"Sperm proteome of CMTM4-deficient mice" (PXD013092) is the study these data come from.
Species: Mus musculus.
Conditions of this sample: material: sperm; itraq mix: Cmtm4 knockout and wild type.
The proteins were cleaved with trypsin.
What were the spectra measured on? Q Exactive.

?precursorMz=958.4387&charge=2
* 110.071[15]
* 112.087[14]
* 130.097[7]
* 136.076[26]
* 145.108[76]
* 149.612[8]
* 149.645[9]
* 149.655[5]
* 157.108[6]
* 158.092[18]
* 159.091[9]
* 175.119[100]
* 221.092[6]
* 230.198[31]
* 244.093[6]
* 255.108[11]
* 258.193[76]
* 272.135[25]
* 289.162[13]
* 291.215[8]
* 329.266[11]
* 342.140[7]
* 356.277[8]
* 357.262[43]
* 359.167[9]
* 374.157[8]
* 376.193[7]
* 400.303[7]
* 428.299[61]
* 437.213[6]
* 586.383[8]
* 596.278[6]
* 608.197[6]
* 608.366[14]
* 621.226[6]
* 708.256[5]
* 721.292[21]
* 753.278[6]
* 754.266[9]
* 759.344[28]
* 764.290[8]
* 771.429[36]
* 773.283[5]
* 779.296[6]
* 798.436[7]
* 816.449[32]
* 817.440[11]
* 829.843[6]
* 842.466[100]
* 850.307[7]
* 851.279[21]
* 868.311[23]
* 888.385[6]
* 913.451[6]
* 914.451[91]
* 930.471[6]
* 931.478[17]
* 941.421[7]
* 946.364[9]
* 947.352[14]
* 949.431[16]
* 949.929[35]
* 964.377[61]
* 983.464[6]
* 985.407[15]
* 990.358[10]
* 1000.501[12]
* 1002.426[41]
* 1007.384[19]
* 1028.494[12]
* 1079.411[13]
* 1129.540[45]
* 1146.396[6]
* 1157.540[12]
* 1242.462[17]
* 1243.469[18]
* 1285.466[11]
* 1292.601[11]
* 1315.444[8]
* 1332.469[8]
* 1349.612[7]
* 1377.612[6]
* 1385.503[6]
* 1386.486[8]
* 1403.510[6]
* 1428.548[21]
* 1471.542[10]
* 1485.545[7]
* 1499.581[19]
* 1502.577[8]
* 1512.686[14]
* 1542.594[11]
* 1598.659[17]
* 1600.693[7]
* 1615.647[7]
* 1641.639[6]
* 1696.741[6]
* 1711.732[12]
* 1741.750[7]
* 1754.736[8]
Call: (itraq4)-LVAWYDNEYGYSNR plus a sodium ion in place of a proton (+21.982 Da), site not determined
Assignment confidence: 90%
Protein match: Glyceraldehyde-3-phosphate dehydrogenase, testis-specific (Gapdhs, Q64467) | Neutral mass: 1914.863 Da
Fragment annotation: 175.12: y1 | 289.16: y2 | 376.19: y3 | 596.28: y5 | 759.34: y6 | 888.39: y7 | 1002.43: y8 | 829.84: y13^2 | 258.19: b1 | 357.26: b2 | 428.30: b3 | 914.45: b6 | 1028.49: b7 | 1157.54: b8 | 1377.61: b10 | 1741.75: b13 | 157.11: y1-H2O | 158.09: y1-NH3 | 272.14: y2-NH3 | 359.17: y3-NH3 | 985.41: y8-NH3 | 1285.47: y10-NH3 | 1471.54: y11-NH3 | 1542.59: y12-NH3 | 230.20: a1 | 329.27: a2 | 400.30: a3 | 1000.50: a7 | 1129.54: a8 | 949.43: p-H2O^2 | 949.93: p-NH3^2 | 221.09: internal YG | 244.09: internal NE | 112.09: immonium R-NH3 | 136.08: immonium Y | 159.09: immonium W | 145.11: intact tag